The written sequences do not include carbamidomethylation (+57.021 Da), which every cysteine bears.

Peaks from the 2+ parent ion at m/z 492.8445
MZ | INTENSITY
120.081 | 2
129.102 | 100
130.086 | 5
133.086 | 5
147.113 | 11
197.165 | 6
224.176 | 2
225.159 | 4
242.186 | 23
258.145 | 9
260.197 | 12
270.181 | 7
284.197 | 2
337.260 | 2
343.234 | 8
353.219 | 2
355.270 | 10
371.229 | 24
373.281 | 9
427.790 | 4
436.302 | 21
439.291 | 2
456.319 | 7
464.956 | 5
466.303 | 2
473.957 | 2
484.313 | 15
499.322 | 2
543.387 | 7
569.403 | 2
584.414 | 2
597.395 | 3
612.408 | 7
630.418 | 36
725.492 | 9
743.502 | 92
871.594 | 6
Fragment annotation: 147.11 = y1+ +K, 260.20 = y2+ +L, 373.28 = y3+ +I, 543.39 = y5+ +GI, 630.42 = y6+ +S, 743.50 = y7+ +I, 871.59 = y8+ +K, 436.30 = y8++, 242.19 = b2+ +LK, 355.27 = b3+ +I, 499.32 = b5+ +SG, 612.41 = b6+ +I, 725.49 = b7+ +I, 129.10 = y1-H2O+, 130.09 = y1-NH3+, 427.79 = y8-NH3++, 224.18 = b2-H2O+, 225.16 = b2-NH3+, 337.26 = b3-H2O+, 584.41 = a6+, 258.15 = int ISG, 284.20 = int GII, 371.23 = int ISGI
Assignment: LKISGIILK (confidence 99%)
PTMs: none
Chemical formula: C47H89N11O11
Monoisotopic mass: 983.6743 Da
Share of listed intensity explained: 85%
Backbone bonds with an ion: 8 of 8
From protein: Fanconi anemia group D2 protein (FANCD2, Q9BXW9)
Protein positions: 52-60
Residues whose order the peaks leave open: none

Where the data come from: The sample under study is from Homo sapiens. MS/MS fragmentation: HCD.